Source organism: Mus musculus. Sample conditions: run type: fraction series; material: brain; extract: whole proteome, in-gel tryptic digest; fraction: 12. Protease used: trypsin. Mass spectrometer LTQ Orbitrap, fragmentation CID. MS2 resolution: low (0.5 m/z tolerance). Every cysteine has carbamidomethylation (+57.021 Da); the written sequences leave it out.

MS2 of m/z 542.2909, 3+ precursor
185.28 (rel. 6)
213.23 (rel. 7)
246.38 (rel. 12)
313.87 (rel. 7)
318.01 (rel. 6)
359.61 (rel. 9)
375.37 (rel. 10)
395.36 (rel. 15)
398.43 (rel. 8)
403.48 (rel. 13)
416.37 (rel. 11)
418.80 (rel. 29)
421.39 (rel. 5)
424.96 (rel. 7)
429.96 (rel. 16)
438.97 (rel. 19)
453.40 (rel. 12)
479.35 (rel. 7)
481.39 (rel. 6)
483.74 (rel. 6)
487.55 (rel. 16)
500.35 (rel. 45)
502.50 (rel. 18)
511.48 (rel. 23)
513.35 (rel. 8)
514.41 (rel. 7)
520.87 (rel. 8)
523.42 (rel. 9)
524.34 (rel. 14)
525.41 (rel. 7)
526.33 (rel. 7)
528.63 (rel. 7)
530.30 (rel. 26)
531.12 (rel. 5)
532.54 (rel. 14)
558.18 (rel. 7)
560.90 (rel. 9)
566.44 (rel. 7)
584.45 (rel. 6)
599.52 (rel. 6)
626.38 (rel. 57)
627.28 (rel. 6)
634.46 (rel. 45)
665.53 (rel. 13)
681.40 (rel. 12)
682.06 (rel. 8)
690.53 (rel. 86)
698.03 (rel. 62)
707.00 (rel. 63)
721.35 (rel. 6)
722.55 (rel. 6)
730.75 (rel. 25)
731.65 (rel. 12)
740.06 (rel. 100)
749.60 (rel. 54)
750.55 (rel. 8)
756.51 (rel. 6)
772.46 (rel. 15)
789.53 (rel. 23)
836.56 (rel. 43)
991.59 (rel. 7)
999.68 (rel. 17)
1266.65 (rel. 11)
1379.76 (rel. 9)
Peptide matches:
#1 VIANLDYSDFQIVK	99%
Chemical formula: C75H117N17O23; Precursor error: +0.0 ppm; Matched intensity: 73%; Bonds covered: 10 of 13; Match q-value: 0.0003; From protein: Acylphosphatase-1 (Acyp1, P56376); Protein's organism: Mus musculus; Order not fixed by the main ion series: V1-I2, A3-N4, F10-Q11
Fragment ions:
mz,ion
740.06,b13^2
690.53,b12^2
707.00,y12^2
698.03,y12-18^2
626.38,b6
749.60,y6
500.35,y8^2
634.46,y5
836.56,y7
418.80,y7^2
789.53,b7
511.48,b5
438.97,b8^2
999.68,y8
487.55,y4 or b9-18^2
429.96,b8-18^2
395.36,b7^2
681.40,b12-18^2
246.38,y2
1266.65,b11
375.37,y6^2
1379.76,b12
560.90,b10-18^2
359.61,y3
750.55,y6+i
398.43,b4
991.59,b9
558.18,y9^2
213.23,b2
627.28,b6+i
185.28,a2
318.01,y5^2